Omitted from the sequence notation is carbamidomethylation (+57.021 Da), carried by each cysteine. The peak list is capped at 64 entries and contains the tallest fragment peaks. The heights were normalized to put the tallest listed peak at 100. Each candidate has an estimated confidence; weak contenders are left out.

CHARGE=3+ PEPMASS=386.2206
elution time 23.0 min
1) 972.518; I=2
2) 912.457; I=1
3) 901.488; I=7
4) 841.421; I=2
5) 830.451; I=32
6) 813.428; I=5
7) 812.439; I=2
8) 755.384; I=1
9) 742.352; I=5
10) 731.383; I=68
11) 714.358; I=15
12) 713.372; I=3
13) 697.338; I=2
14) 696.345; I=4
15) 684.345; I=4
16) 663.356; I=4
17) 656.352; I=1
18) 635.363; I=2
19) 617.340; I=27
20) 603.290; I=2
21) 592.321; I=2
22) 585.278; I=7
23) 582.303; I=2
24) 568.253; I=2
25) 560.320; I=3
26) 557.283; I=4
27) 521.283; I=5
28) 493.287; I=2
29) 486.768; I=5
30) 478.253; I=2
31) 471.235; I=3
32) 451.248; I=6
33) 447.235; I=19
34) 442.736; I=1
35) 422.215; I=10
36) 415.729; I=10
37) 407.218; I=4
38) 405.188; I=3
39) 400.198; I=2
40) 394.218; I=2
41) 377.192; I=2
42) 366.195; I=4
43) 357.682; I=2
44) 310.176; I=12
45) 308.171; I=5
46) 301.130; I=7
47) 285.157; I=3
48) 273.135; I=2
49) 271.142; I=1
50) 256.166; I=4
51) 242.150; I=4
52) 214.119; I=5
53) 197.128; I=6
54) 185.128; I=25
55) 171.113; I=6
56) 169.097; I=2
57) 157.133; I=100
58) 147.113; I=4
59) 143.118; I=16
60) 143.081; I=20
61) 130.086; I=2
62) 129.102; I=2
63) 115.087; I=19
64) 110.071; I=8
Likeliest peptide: AIAAVNGLHYK
Match confidence: confident
PTMs: none; Molecular formula: C53H85N15O14; Monoisotopic mass: 1155.6400 Da; Precursor error: -0.1 ppm; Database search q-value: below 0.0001; Source protein: Periplasmic binding protein domain-containing protein (FEAC_28220, A0A0D8FQN3); Location: 335-345; Organism: Ferrimicrobium acidiphilum; Measured neutral mass: 1155.640 Da; Order not shown by the fragments: A1-I2
Peak annotations: 147.113 y1, 310.176 y2, 447.235 y3, 560.320 y4, 617.340 y5, 731.383 y6, 366.195 y6^2+, 830.451 y7, 415.729 y7^2+, 901.488 y8, 451.248 y8^2+, 972.518 y9, 486.768 y9^2+, 185.128 b2, 256.166 b3, 129.102 y1-H2O, 130.086 y1-NH3, 714.358 y6-NH3, 357.682 y6-NH3^2+, 813.428 y7-NH3, 407.218 y7-NH3^2+, 442.736 y8-NH3^2+, 478.253 y9-NH3^2+, 157.133 a2, 115.087 internal AA-CO, 143.081 internal AA, 143.118 internal AV-CO, 171.113 internal AV, 214.119 internal VN, 242.150 internal AAV, 271.142 internal VNG, 273.135 internal HY-CO, 285.157 internal AVN, 301.130 internal HY, 308.171 internal GLH, 422.215 internal NGLH, 471.235 internal GLHY, 110.071 H immonium

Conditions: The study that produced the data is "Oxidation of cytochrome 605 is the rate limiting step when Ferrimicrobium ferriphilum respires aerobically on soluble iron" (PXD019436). The material is from Ferrimicrobium acidiphilum DSM 19497. Conditions of this sample: strain: DSM 19497; material: cells. Cleaved with trypsin. Note that the data were acquired on Orbitrap Fusion with HCD fragmentation.